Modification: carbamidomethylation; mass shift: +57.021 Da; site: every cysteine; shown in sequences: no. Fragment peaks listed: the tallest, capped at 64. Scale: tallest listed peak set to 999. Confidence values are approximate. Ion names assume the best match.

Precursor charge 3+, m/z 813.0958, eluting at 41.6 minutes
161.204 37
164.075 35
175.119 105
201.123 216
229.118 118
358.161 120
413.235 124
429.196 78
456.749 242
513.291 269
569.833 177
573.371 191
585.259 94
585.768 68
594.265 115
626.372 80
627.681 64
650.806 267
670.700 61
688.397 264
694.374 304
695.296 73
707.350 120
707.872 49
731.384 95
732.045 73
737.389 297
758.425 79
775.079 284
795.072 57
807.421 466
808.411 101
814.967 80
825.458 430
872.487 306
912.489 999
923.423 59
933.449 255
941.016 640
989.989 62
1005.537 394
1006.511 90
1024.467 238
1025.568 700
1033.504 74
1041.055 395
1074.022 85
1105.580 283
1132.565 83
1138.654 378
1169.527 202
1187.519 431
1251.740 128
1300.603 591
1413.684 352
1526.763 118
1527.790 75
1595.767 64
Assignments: y1 at 175.12, a2 at 201.12, b2 at 229.12, y7²⁺ at 413.24, y8²⁺ at 456.75, y9²⁺ at 513.29, y10²⁺ at 569.83, y5 at 573.37, b10-NH3²⁺ at 585.26, y11²⁺ at 626.37, y6 at 688.40, y18³⁺ at 694.37, y13²⁺ at 758.43, parent-NH3³⁺ at 807.42, y14²⁺ at 814.97, y7 at 825.46, y15²⁺ at 872.49, y8 at 912.49, y16²⁺ at 941.02, y17²⁺ at 1005.54, y9 at 1025.57, y18²⁺ at 1041.06, y10 at 1138.65, y11 at 1251.74
Proposed peptide: DLQAEHDLTYIIISHDLSVVR (99%)
Calculated monoisotopic mass: 2436.2649 Da
Intensity explained: 59%
Cleavages seen: 15 of 20
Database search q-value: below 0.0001
Measured neutral mass: 2436.266 Da
Stretches of unproven order: D1-L2, T9-Y10, L17-V20

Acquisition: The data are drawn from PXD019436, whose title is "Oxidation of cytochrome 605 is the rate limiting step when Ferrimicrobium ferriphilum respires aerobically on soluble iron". Sample origin: Ferrimicrobium acidiphilum DSM 19497. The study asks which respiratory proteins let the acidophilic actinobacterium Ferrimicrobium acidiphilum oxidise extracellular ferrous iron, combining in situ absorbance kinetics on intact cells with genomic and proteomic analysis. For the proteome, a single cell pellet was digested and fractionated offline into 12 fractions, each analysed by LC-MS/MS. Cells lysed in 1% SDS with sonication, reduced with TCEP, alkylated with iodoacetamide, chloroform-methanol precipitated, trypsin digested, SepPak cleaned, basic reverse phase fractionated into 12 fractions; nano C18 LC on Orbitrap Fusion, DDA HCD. Cleaved with trypsin. Which instrument and fragmentation? Orbitrap Fusion and HCD.